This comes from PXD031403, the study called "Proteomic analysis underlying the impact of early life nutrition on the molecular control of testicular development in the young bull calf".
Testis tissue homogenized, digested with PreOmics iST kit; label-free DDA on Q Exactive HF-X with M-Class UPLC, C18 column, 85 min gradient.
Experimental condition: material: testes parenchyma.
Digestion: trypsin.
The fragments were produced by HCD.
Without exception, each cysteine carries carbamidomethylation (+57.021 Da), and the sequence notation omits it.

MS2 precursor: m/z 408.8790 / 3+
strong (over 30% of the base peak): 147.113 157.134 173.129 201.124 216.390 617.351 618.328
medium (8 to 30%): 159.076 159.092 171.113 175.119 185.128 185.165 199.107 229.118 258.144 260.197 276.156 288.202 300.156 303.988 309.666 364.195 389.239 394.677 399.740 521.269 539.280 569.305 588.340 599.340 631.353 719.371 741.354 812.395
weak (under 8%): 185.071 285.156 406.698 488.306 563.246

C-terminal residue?
Lysine, symbol K.

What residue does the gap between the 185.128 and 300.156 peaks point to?
The gap amounts to 115.028; the matching residue is aspartate (D) at residue mass 115.027.

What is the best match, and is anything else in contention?
ALDLAGDPTSHK
Posterior probability: 99%

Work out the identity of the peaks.
147.11 y1 | 569.31 y5 | 285.16 y5^2 | 741.35 y7 | 812.40 y8 | 406.70 y8^2 | 185.13 b2 | 300.16 b3 | 157.13 a2

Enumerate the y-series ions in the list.
y1, y5, y7 and y8.

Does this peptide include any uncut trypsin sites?
None were missed.

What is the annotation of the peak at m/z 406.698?
The ion observed at m/z 406.698 is y8^2. It represents the last 8 residues (AGDPTSHK), charge 2+.